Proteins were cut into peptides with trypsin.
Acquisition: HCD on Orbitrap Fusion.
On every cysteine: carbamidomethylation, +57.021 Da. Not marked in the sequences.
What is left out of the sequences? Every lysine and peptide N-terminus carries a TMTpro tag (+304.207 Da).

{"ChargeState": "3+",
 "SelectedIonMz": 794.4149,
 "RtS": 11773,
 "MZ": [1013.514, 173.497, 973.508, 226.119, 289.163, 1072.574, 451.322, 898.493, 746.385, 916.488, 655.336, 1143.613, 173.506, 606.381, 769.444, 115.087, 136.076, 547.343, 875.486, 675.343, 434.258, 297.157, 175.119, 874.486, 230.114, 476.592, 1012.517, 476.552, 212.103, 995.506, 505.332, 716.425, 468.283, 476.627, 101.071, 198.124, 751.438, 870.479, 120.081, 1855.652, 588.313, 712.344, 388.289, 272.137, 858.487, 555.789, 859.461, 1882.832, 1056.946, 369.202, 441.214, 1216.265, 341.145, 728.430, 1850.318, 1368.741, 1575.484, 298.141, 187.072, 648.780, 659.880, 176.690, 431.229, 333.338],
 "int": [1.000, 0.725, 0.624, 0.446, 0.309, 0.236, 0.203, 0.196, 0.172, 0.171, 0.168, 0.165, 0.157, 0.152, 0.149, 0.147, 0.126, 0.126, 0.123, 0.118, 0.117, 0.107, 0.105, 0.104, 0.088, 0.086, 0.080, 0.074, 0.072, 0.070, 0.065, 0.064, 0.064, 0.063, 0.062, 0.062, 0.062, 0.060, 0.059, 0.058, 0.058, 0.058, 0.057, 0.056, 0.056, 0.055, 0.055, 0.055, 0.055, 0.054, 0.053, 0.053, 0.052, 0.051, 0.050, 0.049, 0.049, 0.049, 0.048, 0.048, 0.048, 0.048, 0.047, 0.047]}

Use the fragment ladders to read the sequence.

The precursor at m/z 794.4149 with charge 3+ has a neutral mass of 2380.223 Da.

y-ion series, C-terminus onward, starting at 19.018 (water plus a proton):
y1 175.119: +156.101 = R
y2 289.163: +114.044 = N
y? 588.313: +299.150 = a gap consistent with L/I + W
y? 675.343: +87.030 = S
y? 746.385: +71.042 = A
y? 859.461: +113.076 = L/I
y? 916.488: +57.027 = G
y? 973.508: +57.020 = G
y? 1072.574: +99.066 = V
y? 1143.613: +71.039 = A
MH+ - last y ion: 1237.62 = unidentified residues

From a start of one proton (1.007), the b ions read from the N-terminal end:
b2 505.332: +504.325 = a gap consistent with L/I + S, or T + V, after taking off the terminal +304.21
b3 606.381: +101.049 = T
b4 769.444: +163.063 = Y
b5 898.493: +129.049 = E
b6 1013.514: +115.021 = D

b 1013.514 plus y 1143.613 differs from the neutral mass plus two protons by 225.11 = a gap consistent with P + Q

Reading, N- to C-terminus: <504.325>TYED<225.11>AVGGLAS<299.150>NR (unresolved stretches are given as masses). L is written for L/I.

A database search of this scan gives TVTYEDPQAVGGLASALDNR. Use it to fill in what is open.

Gap 504.325 -> (+304.21)-TV (504.323)
Gap 225.11 -> PQ (225.111)
Gap 299.150 -> ALD (299.148)
Peptide mass: 2380.220 Da (calculated).

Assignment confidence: almost certain
Fragment ions:
Q immonium	101.07
Y immonium	136.08
y1	175.12
int(PQ-CO)	198.12
int(ASA-H2O)	212.10
int(PQ)	226.12
int(ASA)	230.11
y2-NH3	272.14
y2	289.16
int(PQA)	297.16
int(DPQ)	341.15
b2	505.33
y5	588.31
b3	606.38
y6	675.34
y7	746.39
b4-H2O	751.44
b4	769.44
y8	859.46
b5	898.49
y9	916.49
y10	973.51
b6-H2O	995.51
b6	1013.51
y11	1072.57
y12	1143.61